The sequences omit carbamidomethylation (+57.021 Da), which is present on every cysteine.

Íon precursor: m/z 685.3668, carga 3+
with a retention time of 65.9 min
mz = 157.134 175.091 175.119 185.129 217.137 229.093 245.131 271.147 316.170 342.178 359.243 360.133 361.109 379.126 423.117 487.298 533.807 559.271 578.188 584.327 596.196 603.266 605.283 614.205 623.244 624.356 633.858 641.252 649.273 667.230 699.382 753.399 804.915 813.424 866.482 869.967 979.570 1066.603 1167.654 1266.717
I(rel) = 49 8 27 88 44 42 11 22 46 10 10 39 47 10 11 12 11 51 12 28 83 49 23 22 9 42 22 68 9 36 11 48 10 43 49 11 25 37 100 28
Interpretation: LAMLNNMVTSLLEHQAIR
Conf.: confident, 99%
Lower-ranked matches: none close
Monoisotopic mass: 2053.0813 Da
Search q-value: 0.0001
Organism: Myxococcus xanthus
Residues the ladder does not order: L1-A2, A16-I17
Assigned peaks:
a2	157.134
y1	175.119
b2	185.129
int(ML-CO)	217.137
int(NN)	229.093
int(ML)	245.131
b3	316.170
int(LNN)	342.178
y3	359.243
int(NNM)	360.133
y4	487.298
y9^2+	533.807
y10^2+	584.327
y5	624.356
y11^2+	633.858
y12^2+	699.382
y6	753.399
y14-NH3^2+	804.915
y14^2+	813.424
y7	866.482
y15^2+	869.967
y8	979.570
y9	1066.603
y10	1167.654
y11	1266.717

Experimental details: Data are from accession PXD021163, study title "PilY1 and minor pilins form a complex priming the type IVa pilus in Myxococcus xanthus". Biological source: Myxococcus xanthus DK 1622. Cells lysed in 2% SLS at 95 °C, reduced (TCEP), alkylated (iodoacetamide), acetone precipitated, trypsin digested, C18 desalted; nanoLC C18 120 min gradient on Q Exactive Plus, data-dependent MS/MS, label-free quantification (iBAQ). The sample: strain: DK1622 derivative. Protein digestion was performed with trypsin.